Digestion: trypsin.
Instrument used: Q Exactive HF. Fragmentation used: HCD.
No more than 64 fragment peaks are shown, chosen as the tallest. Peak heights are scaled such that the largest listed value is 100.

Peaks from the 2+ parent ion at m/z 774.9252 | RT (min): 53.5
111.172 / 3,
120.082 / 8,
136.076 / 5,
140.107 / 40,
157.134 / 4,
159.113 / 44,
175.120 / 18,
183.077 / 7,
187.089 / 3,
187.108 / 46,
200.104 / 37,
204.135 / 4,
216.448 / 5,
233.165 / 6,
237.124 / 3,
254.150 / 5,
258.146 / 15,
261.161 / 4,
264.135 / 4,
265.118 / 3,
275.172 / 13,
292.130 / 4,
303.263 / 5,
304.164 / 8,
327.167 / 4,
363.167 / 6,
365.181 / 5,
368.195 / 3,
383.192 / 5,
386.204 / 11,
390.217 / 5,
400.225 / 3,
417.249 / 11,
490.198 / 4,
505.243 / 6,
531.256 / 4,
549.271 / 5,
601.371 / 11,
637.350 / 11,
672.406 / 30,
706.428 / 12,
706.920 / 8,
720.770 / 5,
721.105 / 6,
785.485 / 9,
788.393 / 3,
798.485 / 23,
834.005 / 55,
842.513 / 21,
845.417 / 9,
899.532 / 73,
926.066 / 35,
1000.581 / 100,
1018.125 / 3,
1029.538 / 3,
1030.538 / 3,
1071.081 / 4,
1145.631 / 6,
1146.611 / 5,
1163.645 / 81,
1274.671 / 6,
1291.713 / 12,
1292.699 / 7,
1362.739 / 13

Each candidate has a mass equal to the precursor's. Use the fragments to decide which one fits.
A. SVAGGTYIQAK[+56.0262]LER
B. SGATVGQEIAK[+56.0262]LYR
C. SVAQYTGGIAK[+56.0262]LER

C
b and y ions with a match: 9 for A, 2 for B and 16 for C.

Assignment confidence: 0.90
Peak labels:
* 136.076 = imm(Y)
* 159.113 = a2
* 175.120 = y1
* 187.108 = b2
* 200.104 = internal AQ
* 237.124 = internal YT-CO
* 258.146 = b3
* 264.135 = internal QY-CO
* 265.118 = internal YT
* 292.130 = internal QY
* 304.164 = y2
* 363.167 = internal AQY
* 368.195 = b4-H2O
* 386.204 = b4
* 400.225 = y3-NH3
* 417.249 = y3
* 531.256 = b5-H2O
* 549.271 = b5
* 601.371 = y4
* 637.350 = y11-H2O^2+
* 672.406 = y5
* 785.485 = y6
* 842.513 = y7
* 899.532 = y8
* 1000.581 = y9
* 1145.631 = y10-H2O
* 1146.611 = y10-NH3
* 1163.645 = y10
* 1274.671 = y11-NH3
* 1291.713 = y11
* 1362.739 = y12